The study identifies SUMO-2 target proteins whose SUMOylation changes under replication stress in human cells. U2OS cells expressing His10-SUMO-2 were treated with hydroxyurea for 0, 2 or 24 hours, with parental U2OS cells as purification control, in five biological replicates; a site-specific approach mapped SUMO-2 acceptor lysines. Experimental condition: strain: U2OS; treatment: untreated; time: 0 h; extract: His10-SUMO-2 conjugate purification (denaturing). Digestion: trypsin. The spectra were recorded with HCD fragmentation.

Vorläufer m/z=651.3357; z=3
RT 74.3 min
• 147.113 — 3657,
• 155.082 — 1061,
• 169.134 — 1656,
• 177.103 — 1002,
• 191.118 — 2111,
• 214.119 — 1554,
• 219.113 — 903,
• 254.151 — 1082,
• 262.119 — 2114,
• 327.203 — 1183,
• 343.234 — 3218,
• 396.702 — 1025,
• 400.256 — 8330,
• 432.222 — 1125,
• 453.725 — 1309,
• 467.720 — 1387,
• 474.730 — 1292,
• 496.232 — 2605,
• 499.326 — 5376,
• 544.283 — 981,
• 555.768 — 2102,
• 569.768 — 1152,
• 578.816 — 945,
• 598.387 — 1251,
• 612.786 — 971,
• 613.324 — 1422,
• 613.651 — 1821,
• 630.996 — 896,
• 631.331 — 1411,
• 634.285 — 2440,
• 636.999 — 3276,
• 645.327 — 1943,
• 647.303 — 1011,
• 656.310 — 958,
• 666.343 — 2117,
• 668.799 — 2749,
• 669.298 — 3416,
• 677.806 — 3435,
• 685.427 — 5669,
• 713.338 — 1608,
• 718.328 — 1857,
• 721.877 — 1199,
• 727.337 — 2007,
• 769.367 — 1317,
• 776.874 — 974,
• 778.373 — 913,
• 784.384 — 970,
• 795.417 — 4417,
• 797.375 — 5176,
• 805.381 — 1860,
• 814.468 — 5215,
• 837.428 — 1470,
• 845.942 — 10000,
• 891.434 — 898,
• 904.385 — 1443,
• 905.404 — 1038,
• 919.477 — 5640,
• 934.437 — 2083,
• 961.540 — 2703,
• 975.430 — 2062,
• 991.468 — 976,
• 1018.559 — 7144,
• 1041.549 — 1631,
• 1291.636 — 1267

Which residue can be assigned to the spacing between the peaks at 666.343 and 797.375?
Here the gap is 131.032, a match for methionine (M) with its residue mass of 131.040.

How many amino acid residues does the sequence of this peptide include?
The peptide has 17 residues.

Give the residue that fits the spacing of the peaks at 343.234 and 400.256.
Difference 57.022, in line with glycine (G) (residue mass 57.021).

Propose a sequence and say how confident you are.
{"[+43.0058]-AFTFRMHGFESVVGPVK": "99%"}

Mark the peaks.
147.113: y1
155.082: GP internal
254.151: VGP internal
262.119: b2
343.234: y3
400.256: y4
467.720: b7++
496.232: b8++
499.326: y5
569.768: b9++
598.387: y6
613.324: y16+++
634.285: b10++
645.327: parent-H2O+++
666.343: b5
668.799: b11-H2O++
669.298: b11-NH3++
677.806: b11++
685.427: y7
718.328: b12-H2O++
721.877: y13++
727.337: b12++
776.874: b13++
795.417: y14++
797.375: b6
805.381: b14++
814.468: y8
837.428: y15-NH3++
845.942: y15++
919.477: y16++
934.437: b7
961.540: y9
991.468: b8
1018.559: y10